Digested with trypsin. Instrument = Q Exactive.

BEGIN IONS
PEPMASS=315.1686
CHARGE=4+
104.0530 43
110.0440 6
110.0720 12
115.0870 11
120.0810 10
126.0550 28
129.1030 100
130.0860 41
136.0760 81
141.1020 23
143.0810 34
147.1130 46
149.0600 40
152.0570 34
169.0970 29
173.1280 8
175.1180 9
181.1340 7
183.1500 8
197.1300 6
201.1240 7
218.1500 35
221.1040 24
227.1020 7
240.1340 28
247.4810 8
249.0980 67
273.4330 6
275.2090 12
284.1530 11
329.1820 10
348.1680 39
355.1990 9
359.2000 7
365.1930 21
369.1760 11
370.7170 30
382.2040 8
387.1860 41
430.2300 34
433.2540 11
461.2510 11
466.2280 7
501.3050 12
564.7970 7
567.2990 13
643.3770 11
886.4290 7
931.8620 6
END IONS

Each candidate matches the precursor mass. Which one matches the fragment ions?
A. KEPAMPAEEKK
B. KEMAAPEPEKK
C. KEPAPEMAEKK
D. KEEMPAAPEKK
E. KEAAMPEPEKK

Choice D, KEEMPAAPEKK. b and y ions matched in the spectrum: 3 for A, 3 for B, 3 for C, 7 for D and 4 for E.

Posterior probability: 0.99
Peak assignments: y1 at 147.1130, y2 at 275.2090, y4 at 501.3050, y6 at 643.3770, y7²⁺ at 370.7170, y7³⁺ at 247.4810, b3 at 387.1860, y1-H2O at 129.1030, y1-NH3 at 130.0860, b2-H2O at 240.1340, b3-H2O at 369.1760, internal PEK at 355.1990, internal PAAPE at 466.2280, imm. M at 104.0530